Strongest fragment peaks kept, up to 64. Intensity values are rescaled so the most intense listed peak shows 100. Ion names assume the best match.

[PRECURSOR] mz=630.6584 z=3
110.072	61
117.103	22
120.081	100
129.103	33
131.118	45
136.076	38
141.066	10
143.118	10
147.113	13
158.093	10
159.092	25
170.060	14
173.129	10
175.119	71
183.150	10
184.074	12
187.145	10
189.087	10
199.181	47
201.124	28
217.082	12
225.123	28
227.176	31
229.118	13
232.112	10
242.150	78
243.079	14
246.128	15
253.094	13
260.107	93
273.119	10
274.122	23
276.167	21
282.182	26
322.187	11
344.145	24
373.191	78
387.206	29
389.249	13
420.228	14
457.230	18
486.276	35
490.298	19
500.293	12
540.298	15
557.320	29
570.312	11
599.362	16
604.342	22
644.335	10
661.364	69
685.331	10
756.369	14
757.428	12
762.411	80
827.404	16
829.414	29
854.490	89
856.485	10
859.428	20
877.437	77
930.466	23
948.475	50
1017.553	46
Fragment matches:
* 175.119 = y(1)
* 276.167 = y(2)
* 389.249 = y(3)
* 490.298 = y(4)
* 604.342 = y(5)
* 661.364 = y(6)
* 762.411 = y(7)
* 877.437 = y(8)
* 948.475 = y(9)
* 260.107 = b(2)
* 373.191 = b(3)
* 486.276 = b(4)
* 599.362 = b(5)
* 829.414 = b(7)
* 158.093 = y(1)-NH3
* 644.335 = y(6)-NH3
* 859.428 = y(8)-H2O
* 930.466 = y(9)-H2O
* 232.112 = a(2)
* 273.119 = int. TGN
* 344.145 = int. LDD
* 387.206 = int. C[Carbamidomethyl]IL
* 457.230 = int. LLDD
* 500.293 = int. C[Carbamidomethyl]ILL
Sequence: VC[Carbamidomethyl]ILLDDIADTGNTITR [confident, 99%]
Chemical formula: C79H136N22O29S
Calculated mass: 1888.9564 Da
Error: -1.6 ppm
Matched intensity: 45%
Bonds covered: 14 of 16
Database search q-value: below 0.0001
Protein match: ribose-phosphate diphosphokinase (NCU01786, Q1K4Q8)
Residues: 310-326
Taxon: Neurospora crassa
Residues the ladder does not order: V1-C2

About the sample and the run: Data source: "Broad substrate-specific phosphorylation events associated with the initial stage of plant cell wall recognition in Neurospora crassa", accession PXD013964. The sample analysed here came from Neurospora crassa. Sample details: strain: FGSC 2489; genotype: wild type; medium: Vogel's salts, pre-grown on 2% sucrose; treatment: D-galacturonic acid + L-rhamnose; dose: 1 mM each; time: 2 minute. Digestion protease: trypsin. Note that the instrument was Q Exactive.